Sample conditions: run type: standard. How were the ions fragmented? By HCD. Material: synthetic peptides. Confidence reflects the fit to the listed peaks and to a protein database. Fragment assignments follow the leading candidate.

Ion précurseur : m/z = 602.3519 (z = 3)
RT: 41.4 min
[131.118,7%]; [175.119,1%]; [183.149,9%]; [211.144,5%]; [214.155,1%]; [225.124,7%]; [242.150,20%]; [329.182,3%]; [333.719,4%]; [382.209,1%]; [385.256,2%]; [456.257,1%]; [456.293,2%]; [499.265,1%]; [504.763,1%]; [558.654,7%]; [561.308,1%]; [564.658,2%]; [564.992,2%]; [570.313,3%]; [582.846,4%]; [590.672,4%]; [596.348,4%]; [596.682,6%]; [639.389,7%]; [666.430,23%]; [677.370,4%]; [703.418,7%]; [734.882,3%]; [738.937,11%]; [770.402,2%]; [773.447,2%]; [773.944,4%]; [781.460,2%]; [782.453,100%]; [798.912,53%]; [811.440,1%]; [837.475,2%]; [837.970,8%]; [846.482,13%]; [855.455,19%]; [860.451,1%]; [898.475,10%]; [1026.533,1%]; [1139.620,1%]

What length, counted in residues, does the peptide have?
A total of 16 residues.

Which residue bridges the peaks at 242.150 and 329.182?
A residue mass of 87.032, that of serine (S), matches the observed gap of 87.032.

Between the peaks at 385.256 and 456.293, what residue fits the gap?
The gap amounts to 71.037; the matching residue is alanine (A) at residue mass 71.037.

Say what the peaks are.
175.119,y1 +R
385.256,y3 +PL
456.293,y4 +A
666.430,y6 +PL
333.719,y6^2
781.460,y7 +D
582.846,y10^2 +NRI
639.389,y11^2 +I
703.418,y12^2 +Q
738.937,y13^2 +A
782.453,y14^2 +S
846.482,y15^2 +Q
564.658,y15^3
242.150,b2 +IQ
329.182,b3 +S
456.257,b8^2
1139.620,b10 +ID
570.313,b10^2
773.447,y14-H2O^2
773.944,y14-NH3^2
837.475,y15-H2O^2
837.970,y15-NH3^2
225.124,b2-NH3
382.209,b4-H2O
561.308,b10-H2O^2
214.155,a2
596.348,prec-H2O^3
596.682,prec-NH3^3
183.149,int(PL-CO)
211.144,int(PL)
499.265,int(NRID)
564.992,y15^3 M+1

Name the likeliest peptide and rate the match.
IQSAQINRIDPLAPLR, 99%